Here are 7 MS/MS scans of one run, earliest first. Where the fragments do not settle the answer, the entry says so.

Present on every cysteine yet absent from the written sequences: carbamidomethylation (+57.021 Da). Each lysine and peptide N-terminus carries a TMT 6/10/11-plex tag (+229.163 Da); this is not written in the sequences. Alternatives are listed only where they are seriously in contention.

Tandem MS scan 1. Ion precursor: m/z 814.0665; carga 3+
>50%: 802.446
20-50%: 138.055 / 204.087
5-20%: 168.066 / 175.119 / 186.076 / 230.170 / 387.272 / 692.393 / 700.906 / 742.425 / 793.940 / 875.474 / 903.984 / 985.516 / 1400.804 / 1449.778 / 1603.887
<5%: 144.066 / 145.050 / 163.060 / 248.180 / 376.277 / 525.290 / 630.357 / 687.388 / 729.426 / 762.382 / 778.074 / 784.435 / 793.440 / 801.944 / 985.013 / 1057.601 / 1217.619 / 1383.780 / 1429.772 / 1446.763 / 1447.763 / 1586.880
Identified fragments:
- 138.055: ox HexNAc fragment
- 144.066: ox HexNAc fragment
- 168.066: ox HexNAc-2H2O
- 175.119: y1
- 186.076: ox HexNAc-H2O
- 204.087: ox HexNAc
- 230.170: tag ion
- 387.272: y3
- 630.357: y5
- 700.906: Y0 2+
- 729.426: y6
- 802.446: Y1 2+
- 875.474: Y1+Fuc 2+
- 903.984: Y2 2+
- 985.013: Y3 2+
- 985.516: Y3 2+ isotope
- 1057.601: y9
- 1400.804: Y0
- 1603.887: Y1
Top hit: N(HexNAc2Hex3Fuc1)NTIVNELVR isolated at M+1 [90%]

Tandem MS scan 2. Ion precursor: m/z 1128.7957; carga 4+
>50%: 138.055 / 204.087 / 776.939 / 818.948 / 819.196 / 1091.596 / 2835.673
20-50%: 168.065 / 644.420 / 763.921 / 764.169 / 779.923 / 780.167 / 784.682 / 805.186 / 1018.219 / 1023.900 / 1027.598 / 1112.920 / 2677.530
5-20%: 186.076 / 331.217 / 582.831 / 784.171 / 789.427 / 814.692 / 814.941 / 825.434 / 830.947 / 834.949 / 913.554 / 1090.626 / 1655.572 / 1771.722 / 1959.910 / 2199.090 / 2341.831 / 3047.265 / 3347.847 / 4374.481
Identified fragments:
- 138.055: ox HexNAc fragment
- 168.065: ox HexNAc-2H2O
- 186.076: ox HexNAc-H2O
- 204.087: ox HexNAc
- 331.217: b1
- 582.831: b9 2+
- 644.420: b4
- 776.939: y11 2+
- 784.171: Y0 4+
- 834.949: Y1 4+
- 913.554: b7
- 1027.598: b8
- 1090.626: y7
- 1112.920: Y1 3+
Top hit: TVLTPATNHM(ox)GN(HexNAc2Hex6)VTFTIPANREFK [90%]

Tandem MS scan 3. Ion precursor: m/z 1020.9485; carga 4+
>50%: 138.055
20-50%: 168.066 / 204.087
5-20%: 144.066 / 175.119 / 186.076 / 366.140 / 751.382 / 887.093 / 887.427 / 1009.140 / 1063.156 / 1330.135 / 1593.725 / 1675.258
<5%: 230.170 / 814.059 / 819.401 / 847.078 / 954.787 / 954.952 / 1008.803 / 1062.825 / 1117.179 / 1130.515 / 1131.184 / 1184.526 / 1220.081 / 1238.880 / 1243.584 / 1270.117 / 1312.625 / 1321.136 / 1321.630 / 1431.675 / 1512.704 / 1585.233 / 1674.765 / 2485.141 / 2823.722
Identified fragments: none made
Top hit: none found

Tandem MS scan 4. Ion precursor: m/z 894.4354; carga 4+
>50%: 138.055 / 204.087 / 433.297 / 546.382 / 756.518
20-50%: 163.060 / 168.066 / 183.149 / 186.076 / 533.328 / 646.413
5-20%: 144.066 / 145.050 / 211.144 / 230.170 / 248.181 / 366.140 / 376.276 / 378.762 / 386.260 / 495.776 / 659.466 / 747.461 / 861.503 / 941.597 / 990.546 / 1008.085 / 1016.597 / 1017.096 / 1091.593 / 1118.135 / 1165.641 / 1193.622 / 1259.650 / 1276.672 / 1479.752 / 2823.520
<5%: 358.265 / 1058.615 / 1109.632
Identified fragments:
- 138.055: ox HexNAc fragment
- 144.066: ox HexNAc fragment
- 168.066: ox HexNAc-2H2O
- 183.149: int. PL-CO
- 186.076: ox HexNAc-H2O
- 204.087: ox HexNAc
- 211.144: int. PL
- 230.170: tag ion
- 358.265: a2
- 366.140: ox HexHexNAc
- 376.276: y1
- 378.762: y5 2+
- 386.260: b2
- 433.297: y2
- 533.328: b3
- 546.382: y3
- 646.413: b4
- 659.466: y4
- 747.461: b5
- 756.518: y5
- 861.503: b6
- 941.597: y7
- 990.546: b7
- 1016.597: Y0 2+
- 1017.096: Y0 2+ isotope
- 1091.593: b8
- 1118.135: Y1 2+
- 1259.650: b10-NH3
- 1276.672: b10
Top hit: GVFITN(HexNAc2Hex7)ETGQPLIGK isolated at M+2 [90%]

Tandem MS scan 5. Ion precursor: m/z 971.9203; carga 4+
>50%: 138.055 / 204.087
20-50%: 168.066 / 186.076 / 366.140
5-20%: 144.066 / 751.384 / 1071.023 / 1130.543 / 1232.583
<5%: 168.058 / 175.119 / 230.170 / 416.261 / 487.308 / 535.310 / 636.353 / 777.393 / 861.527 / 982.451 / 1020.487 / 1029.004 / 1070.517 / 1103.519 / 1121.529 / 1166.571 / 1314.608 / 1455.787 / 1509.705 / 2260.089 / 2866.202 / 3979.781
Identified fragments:
- 138.055: ox HexNAc fragment
- 144.066: ox HexNAc fragment
- 168.066: ox HexNAc-2H2O
- 175.119: y1
- 186.076: ox HexNAc-H2O
- 204.087: ox HexNAc
- 230.170: tag ion
- 366.140: ox HexHexNAc
- 416.261: y3
- 535.310: b3
- 636.353: b4
- 751.384: b5
- 777.393: y6
- 982.451: b7
- 1029.004: Y0 2+
- 1130.543: Y1 2+
- 1166.571: b9
- 2260.089: Y1
Top hit: GTFTDCALAN(HexNAc5Hex5)MTEQIR isolated at M+2 [90%]

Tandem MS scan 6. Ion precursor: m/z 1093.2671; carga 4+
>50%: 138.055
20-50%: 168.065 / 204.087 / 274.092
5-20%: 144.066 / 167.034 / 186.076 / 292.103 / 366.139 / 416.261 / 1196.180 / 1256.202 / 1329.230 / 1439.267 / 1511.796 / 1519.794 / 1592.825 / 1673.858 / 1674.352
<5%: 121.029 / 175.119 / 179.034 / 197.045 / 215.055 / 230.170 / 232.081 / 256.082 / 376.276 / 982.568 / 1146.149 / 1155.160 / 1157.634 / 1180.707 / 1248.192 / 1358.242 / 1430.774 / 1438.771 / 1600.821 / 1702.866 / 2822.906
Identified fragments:
- 138.055: ox HexNAc fragment
- 144.066: ox HexNAc fragment
- 168.065: ox HexNAc-2H2O
- 175.119: y1
- 186.076: ox HexNAc-H2O
- 204.087: ox HexNAc
- 230.170: tag ion
- 274.092: ox NeuAc-H2O
- 292.103: ox NeuAc
- 366.139: ox HexHexNAc
- 416.261: y3
- 982.568: y8
- 1180.707: y10
- 1256.202: Y1 2+
- 1329.230: Y1+Fuc 2+
- 1430.774: Y2+Fuc 2+
- 1438.771: Y3 2+
- 1439.267: Y3 2+ isotope
- 1519.794: Y4 2+
- 1600.821: Y5 2+
Top hit: DAVRN(HexNAc4Hex5Fuc1NeuAc1)LTEVVPQLLDQLR isolated at M+2 [90%]

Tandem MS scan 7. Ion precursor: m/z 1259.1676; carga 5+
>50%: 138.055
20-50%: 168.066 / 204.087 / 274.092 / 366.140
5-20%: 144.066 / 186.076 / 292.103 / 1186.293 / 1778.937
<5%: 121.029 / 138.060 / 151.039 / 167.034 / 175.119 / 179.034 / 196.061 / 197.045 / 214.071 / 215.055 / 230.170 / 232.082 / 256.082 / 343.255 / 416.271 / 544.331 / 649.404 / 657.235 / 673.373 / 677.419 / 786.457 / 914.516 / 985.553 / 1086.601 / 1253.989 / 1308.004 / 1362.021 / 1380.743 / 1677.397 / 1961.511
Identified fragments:
- 138.055: ox HexNAc fragment
- 144.066: ox HexNAc fragment
- 168.066: ox HexNAc-2H2O
- 175.119: y1
- 186.076: ox HexNAc-H2O
- 204.087: ox HexNAc
- 230.170: tag ion
- 274.092: ox NeuAc-H2O
- 292.103: ox NeuAc
- 366.140: ox HexHexNAc
- 416.271: b2
- 544.331: b3
- 649.404: y5
- 657.235: ox HexHexNAcNeuAc
- 673.373: b4
- 786.457: b5
- 914.516: b6
- 985.553: b7
- 1086.601: b8
- 1186.293: Y1 3+
- 1253.989: Y2 3+
- 1308.004: Y3 3+
- 1362.021: Y4 3+
- 1380.743: b10
- 1677.397: Y0 2+
- 1778.937: Y1 2+
- 1961.511: Y3 2+
Top hit: SVQEIQATFFYFTPNKTEDTIFLR plus an N-glycan near 2936 Da; its composition is open, taking the precursor as the M+2 isotope peak [90%]

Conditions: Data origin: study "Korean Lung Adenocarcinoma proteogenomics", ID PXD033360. Sampled organism(s): Homo sapiens. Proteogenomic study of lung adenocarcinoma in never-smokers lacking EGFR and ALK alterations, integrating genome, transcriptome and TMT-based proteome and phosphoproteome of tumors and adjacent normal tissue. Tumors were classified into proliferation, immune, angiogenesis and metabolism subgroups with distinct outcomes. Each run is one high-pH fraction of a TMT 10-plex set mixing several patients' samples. Experimental condition: material: lung tissue; clinical group: never-smoker lung adenocarcinoma without EGFR or ALK alteration; extract: tryptic peptides, high-pH reversed-phase fraction, global proteome; fraction: 8. The proteins were cleaved with trypsin. For these measurements the instrument was Q Exactive and fragmentation was done by HCD.